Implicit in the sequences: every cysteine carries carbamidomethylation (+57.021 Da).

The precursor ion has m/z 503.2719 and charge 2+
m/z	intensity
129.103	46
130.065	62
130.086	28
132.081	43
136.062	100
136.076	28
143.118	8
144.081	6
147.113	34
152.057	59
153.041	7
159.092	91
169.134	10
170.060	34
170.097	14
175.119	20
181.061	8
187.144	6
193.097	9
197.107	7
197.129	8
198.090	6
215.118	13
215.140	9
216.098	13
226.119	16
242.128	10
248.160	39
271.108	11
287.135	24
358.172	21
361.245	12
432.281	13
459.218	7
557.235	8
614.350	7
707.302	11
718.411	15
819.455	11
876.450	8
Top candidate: WTSQAAITK, 0.99
Modified residues: none | Calculated monoisotopic mass: 1004.5291 Da | Error: +0.2 ppm | Taxon: Proteus mirabilis | Neutral mass: 1004.529 Da | Order not shown by the fragments: S3-A5
Ion assignments: 129.103 = y1-18, 130.086 = y1-17, 147.113 = y1, 159.092 = Imm-W, 248.160 = y2, 287.135 = int. SQA, 358.172 = int. SQAA, 361.245 = y3, 432.281 = y4, 557.235 = b5-17, 614.350 = y6-17, 718.411 = y7, 819.455 = y8

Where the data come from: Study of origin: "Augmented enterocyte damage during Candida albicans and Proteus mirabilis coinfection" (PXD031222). The study covers Candida albicans and Proteus mirabilis HI4320. Recorded for this sample: strain: HI4320; medium: KBM cell culture medium; treatment: none (unconditioned medium); time: 5 h. Proteolytic enzyme: trypsin. Spectra from Q Exactive HF.